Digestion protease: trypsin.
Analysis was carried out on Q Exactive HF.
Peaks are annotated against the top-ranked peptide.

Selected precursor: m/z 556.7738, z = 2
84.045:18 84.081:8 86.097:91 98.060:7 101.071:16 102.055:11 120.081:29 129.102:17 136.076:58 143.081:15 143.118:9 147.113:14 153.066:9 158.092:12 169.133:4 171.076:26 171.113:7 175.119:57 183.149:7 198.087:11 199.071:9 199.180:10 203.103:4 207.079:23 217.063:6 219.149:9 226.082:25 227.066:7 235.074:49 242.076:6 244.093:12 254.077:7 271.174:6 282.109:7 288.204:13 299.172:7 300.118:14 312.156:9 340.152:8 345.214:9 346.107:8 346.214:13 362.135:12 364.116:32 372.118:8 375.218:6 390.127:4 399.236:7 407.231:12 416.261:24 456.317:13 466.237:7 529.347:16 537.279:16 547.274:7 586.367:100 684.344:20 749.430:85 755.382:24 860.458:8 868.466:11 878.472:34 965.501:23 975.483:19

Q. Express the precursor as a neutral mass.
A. First m/z − 1.00728, then × 2: 1111.533 Da.

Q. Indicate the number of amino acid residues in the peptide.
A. It contains 9 residues.

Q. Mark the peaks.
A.
  175.12 y1
  288.20 y2
  416.26 y3
  529.35 y4
  586.37 y5
  749.43 y6
  375.22 y6 2+
  878.47 y7
  965.50 y8
  235.07 b2
  364.12 b3
  158.09 y1-NH3
  271.17 y2-NH3
  399.24 y3-NH3
  860.46 y7-H2O
  171.08 b2-CH4SO
  217.06 b2-H2O
  300.12 b3-CH4SO
  346.11 b3-H2O
  207.08 a2
  143.12 internal-GL-CO
  171.11 internal-GL
  299.17 internal-GLQ
  84.05 Imm-E-H2O
  86.10 Imm-L/I
  101.07 Imm-Q
  102.06 Imm-E
  136.08 Imm-Y

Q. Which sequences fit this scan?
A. M(ox)SEYGLQLR
Assignment confidence: high

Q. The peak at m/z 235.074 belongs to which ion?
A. Peak at m/z 235.074, assigned b2: the first 2 residues (MS), charge 1+.

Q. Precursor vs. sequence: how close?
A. The theoretical value, m/z 556.7739, yields a relative error of -0.1 ppm.

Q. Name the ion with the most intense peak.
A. The peak at m/z 586.367 is y5: the last 5 residues (GLQLR), charge 1+.